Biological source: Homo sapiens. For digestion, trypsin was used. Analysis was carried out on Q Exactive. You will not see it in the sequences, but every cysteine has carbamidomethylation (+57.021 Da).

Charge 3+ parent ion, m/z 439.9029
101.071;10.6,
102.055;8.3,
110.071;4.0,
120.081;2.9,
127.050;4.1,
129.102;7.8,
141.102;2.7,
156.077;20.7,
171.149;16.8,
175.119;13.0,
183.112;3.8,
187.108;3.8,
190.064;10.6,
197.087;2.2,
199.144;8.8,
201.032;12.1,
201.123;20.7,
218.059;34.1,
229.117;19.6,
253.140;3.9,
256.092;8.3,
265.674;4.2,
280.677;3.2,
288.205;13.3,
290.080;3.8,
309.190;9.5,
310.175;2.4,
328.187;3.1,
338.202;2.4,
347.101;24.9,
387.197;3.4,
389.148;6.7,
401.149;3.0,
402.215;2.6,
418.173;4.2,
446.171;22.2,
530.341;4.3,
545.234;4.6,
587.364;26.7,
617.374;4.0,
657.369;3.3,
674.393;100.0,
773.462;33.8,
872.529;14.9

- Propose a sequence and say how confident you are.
  GCEVVVSGK(gg)LR, 99%

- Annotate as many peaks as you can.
  102.055 [E immonium]; 171.149 [int. VV-CO]; 175.119 [y1]; 187.108 [int. VS]; 190.064 [a2]; 199.144 [int. VV]; 201.123 [int. EV-CO]; 218.059 [b2]; 229.117 [int. EV]; 265.674 [y3 2+]; 288.205 [y2]; 290.080 [int. CE]; 310.175 [int. EVV-H2O]; 328.187 [int. EVV]; 347.101 [b3]; 387.197 [int. SGK(gg)]; 389.148 [int. CEV]; 418.173 [a4]; 446.171 [b4]; 530.341 [y3]; 545.234 [b5]; 587.364 [y4]; 657.369 [y5-NH3]; 674.393 [y5]; 773.462 [y6]; 872.529 [y7]

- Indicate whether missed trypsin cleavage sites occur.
  Count: 0.

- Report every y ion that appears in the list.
  y1, y2, y3, y4, y5, y6 and y7.

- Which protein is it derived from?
  Small ribosomal subunit protein uS3 (RPS3, P23396), residues 133 to 143.

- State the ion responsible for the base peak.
  It is y5 at m/z 674.393: the last 5 residues (SGKLR), charge 1+.